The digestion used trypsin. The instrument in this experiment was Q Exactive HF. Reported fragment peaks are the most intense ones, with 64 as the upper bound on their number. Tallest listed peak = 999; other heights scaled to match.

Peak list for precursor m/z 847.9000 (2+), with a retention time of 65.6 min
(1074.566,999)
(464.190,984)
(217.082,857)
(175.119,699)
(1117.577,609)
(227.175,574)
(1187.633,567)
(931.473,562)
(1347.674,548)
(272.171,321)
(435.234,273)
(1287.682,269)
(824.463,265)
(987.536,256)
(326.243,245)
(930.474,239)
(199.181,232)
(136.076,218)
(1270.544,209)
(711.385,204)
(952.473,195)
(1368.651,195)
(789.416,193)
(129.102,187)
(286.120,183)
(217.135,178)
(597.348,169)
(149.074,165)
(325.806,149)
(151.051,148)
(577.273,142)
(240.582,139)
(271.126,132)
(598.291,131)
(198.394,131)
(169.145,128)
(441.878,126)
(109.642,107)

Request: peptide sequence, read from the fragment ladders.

Neutral precursor mass: 1693.785 Da, from m/z 847.9000 at charge 2+.

The y-ion series, read from the C-terminus, with a start of 19.018 (water plus a proton):
y1 175.119: +156.101 = R
y2 272.171: +97.052 = P
y3 435.234: +163.063 = Y
y4 598.291: +163.057 = Y
y5 711.385: +113.094 = L/I
y6 824.463: +113.078 = L/I
y7 987.536: +163.073 = Y
y8 1074.566: +87.030 = S
y9 1187.633: +113.067 = L/I
y10 1347.674: +160.041 = C(+57.02)
Intact peptide (MH+) less the final y ion: 347.12 = residues left unassigned

From these steps alone: [gap 347.12]C[+57.0215]LSYLLYYPR. L = Leu or Ile.

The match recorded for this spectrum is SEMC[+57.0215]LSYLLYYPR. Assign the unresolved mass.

347.12 = SEM (calculated 347.115)
Peptide mass: 1693.784 Da (calculated).

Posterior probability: 99%
Ion assignments: 136.076 [immonium Y], 175.119 [y1], 199.181 [int LL-CO], 217.082 [b2], 227.175 [int LL], 272.171 [y2], 435.234 [y3], 598.291 [y4], 711.385 [y5], 824.463 [y6], 987.536 [y7], 1074.566 [y8], 1187.633 [y9], 1347.674 [y10]